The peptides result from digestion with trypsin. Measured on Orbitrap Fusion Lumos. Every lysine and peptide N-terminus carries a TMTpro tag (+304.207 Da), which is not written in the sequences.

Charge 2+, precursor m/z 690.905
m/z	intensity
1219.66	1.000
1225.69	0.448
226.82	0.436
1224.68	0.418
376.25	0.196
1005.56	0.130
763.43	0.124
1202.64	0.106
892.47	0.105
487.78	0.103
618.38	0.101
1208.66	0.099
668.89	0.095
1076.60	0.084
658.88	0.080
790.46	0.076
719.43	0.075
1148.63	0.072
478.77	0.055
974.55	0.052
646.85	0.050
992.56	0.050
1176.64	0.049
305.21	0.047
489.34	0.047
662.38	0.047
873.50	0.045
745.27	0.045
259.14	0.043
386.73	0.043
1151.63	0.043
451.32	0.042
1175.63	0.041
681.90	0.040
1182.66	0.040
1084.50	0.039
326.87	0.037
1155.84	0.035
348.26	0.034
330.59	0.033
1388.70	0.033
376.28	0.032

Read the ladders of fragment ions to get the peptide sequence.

Precursor m/z = 690.905, charge = 2+, neutral mass = 1379.795 Da.

For the y series, read from the C-terminus and start from water plus a proton (19.018):
y? 662.38: +643.36 = a gap that this step does not resolve
y? 763.43: +101.05 = T
y? 892.47: +129.04 = a mass that would fit E
y? 1005.56: +113.09 = L/I
How far from the last y ion to MH+? 375.24 = A with the terminal +304.21

In the b series, reading runs from the N-terminus and begins at a proton (1.007):
b1 376.25: +375.24 = A with the terminal +304.21
b2 489.34: +113.09 = L/I
b3 618.38: +129.04 = a mass that would fit E
b4 719.43: +101.05 = T
b5 790.46: +71.03 = A
b7 992.56: +202.10 = a mass that would fit T + T
Delta (MH+ - H2O - last b): 370.23 = a gap that this step does not resolve

Together the steps give AL<129.04>TA<202.10><370.23>, with each open stretch written as its mass. L is written for L/I.

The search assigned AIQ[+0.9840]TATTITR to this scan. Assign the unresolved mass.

129.04 Da is Q[+0.9840], whose residues add up to 129.043.
202.10 Da is TT, whose residues add up to 202.095.
370.23 Da is ITR, whose residues add up to 370.233.
Its calculated mass is 1379.794 Da, and the precursor gives 1379.795.

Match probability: 0.99
Peak labels: 376.25 b1; 1005.56 y9; 763.43 y7; 892.47 y8; 618.38 b3; 790.46 b5; 719.43 b4; 974.55 b7-H2O; 992.56 b7; 305.21 whole tag; 489.34 b2; 662.38 y6; 873.50 b6-H2O; 259.14 y2-NH3; 681.90 parent-H2O++; 348.26 a1